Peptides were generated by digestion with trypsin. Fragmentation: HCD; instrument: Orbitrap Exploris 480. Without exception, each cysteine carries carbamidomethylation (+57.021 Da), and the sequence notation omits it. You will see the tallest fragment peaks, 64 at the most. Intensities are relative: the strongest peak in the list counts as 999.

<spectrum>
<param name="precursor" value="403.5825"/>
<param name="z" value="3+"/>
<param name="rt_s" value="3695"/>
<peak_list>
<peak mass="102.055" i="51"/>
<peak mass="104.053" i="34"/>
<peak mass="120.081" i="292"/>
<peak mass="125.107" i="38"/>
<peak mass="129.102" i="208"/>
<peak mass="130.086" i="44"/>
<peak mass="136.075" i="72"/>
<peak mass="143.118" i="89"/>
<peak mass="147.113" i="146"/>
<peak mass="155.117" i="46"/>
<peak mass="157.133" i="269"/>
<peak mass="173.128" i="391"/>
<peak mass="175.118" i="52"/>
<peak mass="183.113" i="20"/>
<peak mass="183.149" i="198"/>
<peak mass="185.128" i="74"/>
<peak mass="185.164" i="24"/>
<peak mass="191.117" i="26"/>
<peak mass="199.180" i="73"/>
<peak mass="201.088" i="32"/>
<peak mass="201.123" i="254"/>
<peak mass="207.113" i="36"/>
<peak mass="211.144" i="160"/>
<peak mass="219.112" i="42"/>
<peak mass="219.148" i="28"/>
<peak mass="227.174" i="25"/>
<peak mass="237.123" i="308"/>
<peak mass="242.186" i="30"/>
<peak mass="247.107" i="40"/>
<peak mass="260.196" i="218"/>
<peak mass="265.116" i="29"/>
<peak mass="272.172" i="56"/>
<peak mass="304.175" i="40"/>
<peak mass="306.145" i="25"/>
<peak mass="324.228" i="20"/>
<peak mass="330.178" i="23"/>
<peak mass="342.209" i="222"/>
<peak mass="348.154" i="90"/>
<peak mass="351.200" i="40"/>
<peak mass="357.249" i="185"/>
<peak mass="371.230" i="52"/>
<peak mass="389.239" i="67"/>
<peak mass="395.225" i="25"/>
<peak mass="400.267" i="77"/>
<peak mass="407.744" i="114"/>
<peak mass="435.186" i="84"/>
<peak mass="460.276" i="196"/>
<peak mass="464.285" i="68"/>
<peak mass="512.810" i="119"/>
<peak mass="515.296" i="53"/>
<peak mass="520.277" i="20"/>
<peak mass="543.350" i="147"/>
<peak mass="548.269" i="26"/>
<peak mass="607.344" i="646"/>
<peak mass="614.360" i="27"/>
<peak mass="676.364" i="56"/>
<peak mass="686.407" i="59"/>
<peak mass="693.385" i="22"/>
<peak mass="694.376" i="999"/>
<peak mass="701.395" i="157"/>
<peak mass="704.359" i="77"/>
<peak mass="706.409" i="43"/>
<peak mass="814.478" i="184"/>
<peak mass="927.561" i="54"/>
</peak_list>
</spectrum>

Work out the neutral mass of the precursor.
Mass (neutral) 1207.726 Da, computed as (m/z − 1.00728) × 3.

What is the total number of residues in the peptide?
Peptide length = 11 residues.

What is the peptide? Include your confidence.
ALPLLSVDKPR [99%]

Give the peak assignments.
157.13 (a2); 175.12 (y1); 185.13 (b2); 272.17 (y2); 324.23 (LPL internal); 342.21 (y9^3); 351.20 (y6^2); 400.27 (y3); 407.74 (y7^2); 464.29 (y8^2); 512.81 (y9^2); 515.30 (y4); 614.36 (y5); 701.40 (y6); 814.48 (y7); 927.56 (y8)
Apparently also in the isolation window: LSFAEIK (2+, m/z 404.23): 147.11 (y1); 201.12 (b2); 260.20 (y2); 389.24 (y3); 460.28 (y4); 548.27 (b5); 607.34 (y5); 694.38 (y6)